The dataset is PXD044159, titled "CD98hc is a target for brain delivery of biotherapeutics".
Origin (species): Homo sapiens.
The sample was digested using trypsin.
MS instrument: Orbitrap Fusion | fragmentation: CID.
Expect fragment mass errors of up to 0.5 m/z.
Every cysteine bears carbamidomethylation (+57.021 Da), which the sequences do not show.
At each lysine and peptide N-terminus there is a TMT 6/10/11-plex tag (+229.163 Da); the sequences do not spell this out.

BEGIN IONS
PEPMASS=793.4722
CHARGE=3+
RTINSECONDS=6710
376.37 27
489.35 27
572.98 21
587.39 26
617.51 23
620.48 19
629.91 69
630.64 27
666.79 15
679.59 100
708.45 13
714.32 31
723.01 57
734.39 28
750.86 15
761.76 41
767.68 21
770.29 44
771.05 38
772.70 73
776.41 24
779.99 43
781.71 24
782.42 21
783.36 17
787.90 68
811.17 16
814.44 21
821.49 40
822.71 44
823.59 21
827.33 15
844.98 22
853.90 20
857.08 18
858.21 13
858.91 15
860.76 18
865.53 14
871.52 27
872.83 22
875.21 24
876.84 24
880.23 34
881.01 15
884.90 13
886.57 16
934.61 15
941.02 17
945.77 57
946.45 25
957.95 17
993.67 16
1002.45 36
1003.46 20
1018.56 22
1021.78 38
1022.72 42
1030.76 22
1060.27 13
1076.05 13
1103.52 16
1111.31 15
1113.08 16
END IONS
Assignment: KPFQANNVSLSNMIK
P(correct): 90%
Modified residues: only the fixed ones
Monoisotopic mass: 2377.3760 Da
Error: +7.9 ppm
Bond coverage: 11 of 14
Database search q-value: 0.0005
Observed mass: 2377.395 Da
Peak annotations:
m/z 376.37: y1
m/z 489.35: y2
m/z 620.48: y3
m/z 734.39: y4
m/z 821.49: y5
m/z 934.61: y6
m/z 1021.78: y7
m/z 587.39: b1
m/z 1030.76: b5
m/z 572.98: b6 2+
m/z 629.91: b7 2+
m/z 679.59: b8 2+
m/z 723.01: b9 2+
m/z 880.23: b12 2+
m/z 945.77: b13 2+
m/z 1002.45: b14 2+